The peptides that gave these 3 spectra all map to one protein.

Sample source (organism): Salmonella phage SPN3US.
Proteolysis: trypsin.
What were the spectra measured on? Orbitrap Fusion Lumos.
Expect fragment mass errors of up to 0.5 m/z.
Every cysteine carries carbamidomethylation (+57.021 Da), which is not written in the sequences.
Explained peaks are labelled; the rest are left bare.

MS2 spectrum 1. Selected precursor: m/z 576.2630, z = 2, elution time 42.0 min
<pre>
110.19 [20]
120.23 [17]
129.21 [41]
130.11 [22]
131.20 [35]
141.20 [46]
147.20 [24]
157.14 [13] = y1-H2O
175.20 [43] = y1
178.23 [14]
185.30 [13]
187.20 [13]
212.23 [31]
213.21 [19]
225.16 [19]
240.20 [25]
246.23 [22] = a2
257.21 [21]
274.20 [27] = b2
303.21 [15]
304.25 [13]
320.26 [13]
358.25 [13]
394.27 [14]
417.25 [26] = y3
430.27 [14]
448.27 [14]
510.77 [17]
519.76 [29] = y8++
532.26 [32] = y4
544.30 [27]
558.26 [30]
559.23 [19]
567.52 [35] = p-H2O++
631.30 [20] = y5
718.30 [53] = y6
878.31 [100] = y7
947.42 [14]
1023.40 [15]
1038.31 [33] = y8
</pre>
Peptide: ICCSVDLER
Match confidence: very high

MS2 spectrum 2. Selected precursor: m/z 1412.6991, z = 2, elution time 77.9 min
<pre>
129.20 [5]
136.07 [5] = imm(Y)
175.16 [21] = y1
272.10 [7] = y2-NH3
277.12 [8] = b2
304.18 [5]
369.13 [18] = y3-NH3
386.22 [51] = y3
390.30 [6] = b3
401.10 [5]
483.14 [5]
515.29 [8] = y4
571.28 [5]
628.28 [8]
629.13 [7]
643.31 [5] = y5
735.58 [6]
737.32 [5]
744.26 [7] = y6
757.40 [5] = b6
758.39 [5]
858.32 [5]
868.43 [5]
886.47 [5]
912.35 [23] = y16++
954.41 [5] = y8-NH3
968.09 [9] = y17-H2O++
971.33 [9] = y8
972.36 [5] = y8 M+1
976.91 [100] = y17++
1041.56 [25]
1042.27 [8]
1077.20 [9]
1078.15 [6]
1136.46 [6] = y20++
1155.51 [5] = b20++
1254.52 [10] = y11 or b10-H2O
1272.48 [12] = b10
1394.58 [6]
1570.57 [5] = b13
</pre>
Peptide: LYLYGFDERDVAQPSVNLTQEPNR
Match confidence: very high

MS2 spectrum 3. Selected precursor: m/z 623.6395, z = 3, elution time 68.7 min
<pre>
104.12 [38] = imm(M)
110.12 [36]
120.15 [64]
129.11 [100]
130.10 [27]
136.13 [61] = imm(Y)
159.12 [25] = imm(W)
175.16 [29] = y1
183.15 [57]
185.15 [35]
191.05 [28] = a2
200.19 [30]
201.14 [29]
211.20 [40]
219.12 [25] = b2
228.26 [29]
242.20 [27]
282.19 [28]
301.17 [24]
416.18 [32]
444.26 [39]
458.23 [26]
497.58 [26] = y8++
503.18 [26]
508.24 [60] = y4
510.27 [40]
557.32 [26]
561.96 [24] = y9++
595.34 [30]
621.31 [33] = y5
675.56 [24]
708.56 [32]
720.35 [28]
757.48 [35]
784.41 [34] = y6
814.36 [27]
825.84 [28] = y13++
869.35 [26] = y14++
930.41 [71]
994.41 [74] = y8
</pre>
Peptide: MSNWDIKPIYLGEM[+15.9949]R
Match confidence: very high

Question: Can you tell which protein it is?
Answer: Uncharacterized protein (SPN3US_0246, G5DEY9).

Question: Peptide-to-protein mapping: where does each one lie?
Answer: ICCSVDLER (63-71), LYLYGFDERDVAQPSVNLTQEPNR (89-112), MSNWDIKPIYLGEMR (123-137).

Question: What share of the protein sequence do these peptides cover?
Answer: 23% of the sequence (48 out of 209 residues).